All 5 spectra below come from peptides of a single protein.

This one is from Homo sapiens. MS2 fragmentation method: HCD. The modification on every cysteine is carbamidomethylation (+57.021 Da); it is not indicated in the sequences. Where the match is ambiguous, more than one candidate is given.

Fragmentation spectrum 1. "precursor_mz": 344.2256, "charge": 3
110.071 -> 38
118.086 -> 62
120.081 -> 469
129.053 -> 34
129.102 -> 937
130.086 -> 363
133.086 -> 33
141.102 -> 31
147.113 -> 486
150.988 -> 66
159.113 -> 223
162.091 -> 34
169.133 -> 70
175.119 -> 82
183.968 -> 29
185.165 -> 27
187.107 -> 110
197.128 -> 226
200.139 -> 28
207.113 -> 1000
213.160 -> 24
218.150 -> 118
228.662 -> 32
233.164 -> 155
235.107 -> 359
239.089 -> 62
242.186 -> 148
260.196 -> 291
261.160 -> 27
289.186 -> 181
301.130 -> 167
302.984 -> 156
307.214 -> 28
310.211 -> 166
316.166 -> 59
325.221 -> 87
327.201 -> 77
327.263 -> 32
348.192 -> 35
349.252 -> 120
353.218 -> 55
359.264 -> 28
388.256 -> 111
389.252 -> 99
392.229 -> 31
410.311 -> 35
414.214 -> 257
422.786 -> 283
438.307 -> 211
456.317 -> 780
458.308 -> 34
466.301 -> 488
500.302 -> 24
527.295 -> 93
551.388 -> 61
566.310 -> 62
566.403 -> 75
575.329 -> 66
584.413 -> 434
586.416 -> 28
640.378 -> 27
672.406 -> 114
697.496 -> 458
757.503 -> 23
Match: VSFLKPVLK [confident, 99%]
Assignments:
120.08  F immonium
129.10  y1-H2O
130.09  y1-NH3
147.11  y1
159.11  a2
169.13  PV-CO internal
185.17  VL-CO internal
187.11  b2
197.13  PV internal
207.11  SF-CO internal
213.16  VL internal
228.66  y4^2+
233.16  FL-CO internal
235.11  SF internal
242.19  y2-H2O
260.20  y2
261.16  FL internal
310.21  PVL internal
316.17  b3-H2O
325.22  KPV internal
348.19  SFL internal
349.25  y6^2+
359.26  y3
389.25  FLK internal
422.79  y7^2+
438.31  y4-H2O
456.32  y4
466.30  y8^2+
584.41  y5
672.41  b6
697.50  y6

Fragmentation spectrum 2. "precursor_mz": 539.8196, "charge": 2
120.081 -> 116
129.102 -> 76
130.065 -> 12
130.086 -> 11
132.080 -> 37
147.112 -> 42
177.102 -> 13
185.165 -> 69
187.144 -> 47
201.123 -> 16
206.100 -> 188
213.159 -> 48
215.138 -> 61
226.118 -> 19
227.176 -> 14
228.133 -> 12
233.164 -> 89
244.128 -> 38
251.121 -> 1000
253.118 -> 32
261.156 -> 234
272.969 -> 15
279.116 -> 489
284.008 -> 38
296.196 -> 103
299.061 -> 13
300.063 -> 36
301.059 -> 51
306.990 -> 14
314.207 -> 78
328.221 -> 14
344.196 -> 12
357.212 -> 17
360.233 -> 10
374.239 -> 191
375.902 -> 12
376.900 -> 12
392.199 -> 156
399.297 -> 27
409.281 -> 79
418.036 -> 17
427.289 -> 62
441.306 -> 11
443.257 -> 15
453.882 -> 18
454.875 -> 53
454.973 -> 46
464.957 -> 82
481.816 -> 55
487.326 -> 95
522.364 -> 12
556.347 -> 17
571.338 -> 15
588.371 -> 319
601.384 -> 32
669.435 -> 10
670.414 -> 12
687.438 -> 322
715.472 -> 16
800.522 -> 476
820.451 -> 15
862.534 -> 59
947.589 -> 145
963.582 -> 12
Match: MFLVTILNK [confident, 99%]
Assignments:
120.08  F immonium
129.10  y1-H2O
130.09  y1-NH3
147.11  y1
185.17  LV-CO internal
187.14  TI-CO internal
201.12  VT internal
213.16  LV internal
215.14  TI internal
227.18  IL internal
228.13  LN internal
244.13  y2-NH3
251.12  a2
261.16  y2
279.12  b2
296.20  LVT-H2O internal
314.21  LVT internal
328.22  TIL internal
357.21  y3-NH3
374.24  y3
392.20  b3
427.29  LVTI internal
487.33  y4
571.34  y5-NH3
588.37  y5
669.44  y6-H2O
670.41  y6-NH3
687.44  y6
800.52  y7
947.59  y8

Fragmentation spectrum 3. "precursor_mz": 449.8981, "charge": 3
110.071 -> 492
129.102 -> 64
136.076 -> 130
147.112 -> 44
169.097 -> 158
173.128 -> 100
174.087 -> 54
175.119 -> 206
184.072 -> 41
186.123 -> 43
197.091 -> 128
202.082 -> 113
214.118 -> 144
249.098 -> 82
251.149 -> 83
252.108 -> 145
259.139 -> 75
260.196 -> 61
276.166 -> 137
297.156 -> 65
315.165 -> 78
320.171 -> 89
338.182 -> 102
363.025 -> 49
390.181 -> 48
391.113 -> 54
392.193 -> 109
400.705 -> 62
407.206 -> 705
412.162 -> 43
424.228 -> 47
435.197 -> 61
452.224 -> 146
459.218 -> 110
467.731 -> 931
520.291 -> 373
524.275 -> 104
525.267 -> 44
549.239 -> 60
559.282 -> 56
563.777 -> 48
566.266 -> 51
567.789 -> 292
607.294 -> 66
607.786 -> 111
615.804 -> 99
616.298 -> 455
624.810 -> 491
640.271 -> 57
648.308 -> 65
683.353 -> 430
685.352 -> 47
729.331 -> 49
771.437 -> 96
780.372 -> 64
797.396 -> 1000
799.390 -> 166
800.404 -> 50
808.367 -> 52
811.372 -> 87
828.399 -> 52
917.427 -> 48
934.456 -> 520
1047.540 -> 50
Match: VNSLHNYIMTR [confident, 99%]
Assignments:
110.07  H immonium
136.08  Y immonium
174.09  NS-CO internal
175.12  y1
184.07  NS-H2O internal
186.12  a2
197.09  b2-NH3
202.08  NS internal
214.12  b2
251.15  LH internal
252.11  HN internal
259.14  y2-NH3
276.17  y2
297.16  NSL-H2O internal
315.17  NSL internal
320.17  SLH-H2O internal
338.18  SLH internal
390.18  y3-NH3
407.21  y3
452.22  NSLH internal
459.22  y7-NH3^2+
467.73  y7^2+
520.29  y4
524.28  y8^2+
567.79  y9^2+
615.80  y10-H2O^2+
616.30  y10-NH3^2+
624.81  y10^2+
648.31  b6-NH3
683.35  y5
780.37  y6-NH3
797.40  y6
800.40  a7
811.37  b7-NH3
828.40  b7
917.43  y7-NH3
934.46  y7
1047.54  y8

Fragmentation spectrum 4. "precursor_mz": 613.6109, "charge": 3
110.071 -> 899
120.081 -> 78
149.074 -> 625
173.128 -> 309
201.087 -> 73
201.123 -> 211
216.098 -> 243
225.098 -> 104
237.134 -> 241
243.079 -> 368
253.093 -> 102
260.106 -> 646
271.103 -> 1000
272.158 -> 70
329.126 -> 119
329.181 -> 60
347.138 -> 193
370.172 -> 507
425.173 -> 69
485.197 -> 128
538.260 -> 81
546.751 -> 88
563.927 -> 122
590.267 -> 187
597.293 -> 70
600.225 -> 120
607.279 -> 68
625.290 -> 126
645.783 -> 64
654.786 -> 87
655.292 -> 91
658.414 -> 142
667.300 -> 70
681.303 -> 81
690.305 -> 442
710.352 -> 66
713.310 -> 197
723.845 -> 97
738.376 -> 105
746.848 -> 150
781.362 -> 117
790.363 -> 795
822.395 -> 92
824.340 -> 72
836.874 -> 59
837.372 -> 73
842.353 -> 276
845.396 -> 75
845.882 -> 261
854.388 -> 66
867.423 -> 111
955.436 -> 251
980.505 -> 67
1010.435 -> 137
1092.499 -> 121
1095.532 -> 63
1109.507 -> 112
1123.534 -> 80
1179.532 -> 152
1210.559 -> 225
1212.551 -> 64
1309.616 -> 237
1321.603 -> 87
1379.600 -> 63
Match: MQSIAESHLELDDVHD [confident, 99%]
Assignments:
110.07  H immonium
173.13  SI-CO internal
201.09  AE internal
201.12  SI internal
216.10  QS internal
225.10  SH internal
237.13  VH internal
243.08  b2-NH3
253.09  y2-H2O
260.11  b2
271.10  y2
272.16  SIA internal
329.13  b3-H2O
329.18  QSI internal
347.14  b3
370.17  y3
485.20  y4
546.75  y9^2+
590.27  y10^2+
600.23  y5
645.78  y11-H2O^2+
654.79  y11^2+
655.29  y11^2+ iso1
681.30  y12-H2O^2+
690.31  y12^2+
713.31  y6
746.85  y13^2+
781.36  y14-H2O^2+
790.36  y14^2+
824.34  y7-H2O
842.35  y7
845.40  y15-H2O^2+
845.88  y15-NH3^2+
854.39  y15^2+
955.44  y8
1092.50  y9
1179.53  y10
1379.60  y12

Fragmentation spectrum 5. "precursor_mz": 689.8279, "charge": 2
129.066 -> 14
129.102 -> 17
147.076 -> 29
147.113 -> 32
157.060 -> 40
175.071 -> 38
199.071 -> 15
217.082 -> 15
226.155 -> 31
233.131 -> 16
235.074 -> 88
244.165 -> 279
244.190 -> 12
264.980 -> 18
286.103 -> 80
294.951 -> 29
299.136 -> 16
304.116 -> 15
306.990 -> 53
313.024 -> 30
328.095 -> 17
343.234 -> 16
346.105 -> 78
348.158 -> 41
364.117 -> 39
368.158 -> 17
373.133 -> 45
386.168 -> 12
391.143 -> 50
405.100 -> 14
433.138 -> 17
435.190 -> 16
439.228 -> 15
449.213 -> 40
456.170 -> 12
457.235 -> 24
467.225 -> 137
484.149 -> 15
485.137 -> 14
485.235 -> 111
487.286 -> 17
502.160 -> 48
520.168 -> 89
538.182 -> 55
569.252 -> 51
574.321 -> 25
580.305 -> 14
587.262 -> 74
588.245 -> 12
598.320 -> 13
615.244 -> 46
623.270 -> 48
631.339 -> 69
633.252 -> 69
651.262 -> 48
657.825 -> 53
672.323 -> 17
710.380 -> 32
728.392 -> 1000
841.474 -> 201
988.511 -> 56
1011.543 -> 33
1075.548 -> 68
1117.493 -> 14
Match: SSESM[+15.9949]LPGSGSVPK [confident, 99%]
Assignments:
129.10  y1-H2O
147.08  a2
147.11  y1
157.06  b2-H2O
175.07  b2
199.07  SE-H2O internal
217.08  SE internal
226.16  y2-H2O
235.07  SM[+15.9949] internal
244.17  y2
286.10  b3-H2O
299.14  PGSG internal
304.12  b3
343.23  y3
346.11  ESM[+15.9949]-H2O internal
348.16  SM[+15.9949]L internal
364.12  ESM[+15.9949] internal
373.13  b4-H2O
386.17  PGSGS internal
391.14  b4
485.24  PGSGSV internal
487.29  y5
520.17  b5-H2O
538.18  b5
574.32  y6
587.26  b6-CH4SO
623.27  a6
631.34  y7
633.25  b6-H2O
651.26  b6
657.83  precursor-CH4SO^2+
710.38  y8-H2O
728.39  y8
841.47  y9
988.51  y10
1011.54  y11-CH4SO
1075.55  y11
1117.49  b12-H2O

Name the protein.
Gamma-tubulin complex component 5 (TUBGCP5, Q96RT8).

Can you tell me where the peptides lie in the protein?
SSESMLPGSGSVPK (338-351), VSFLKPVLK (549-557), MQSIAESHLELDDVHD (628-643), VNSLHNYIMTR (894-904), MFLVTILNK (992-1000).

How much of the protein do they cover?
59 of 1024 residues covered (6%).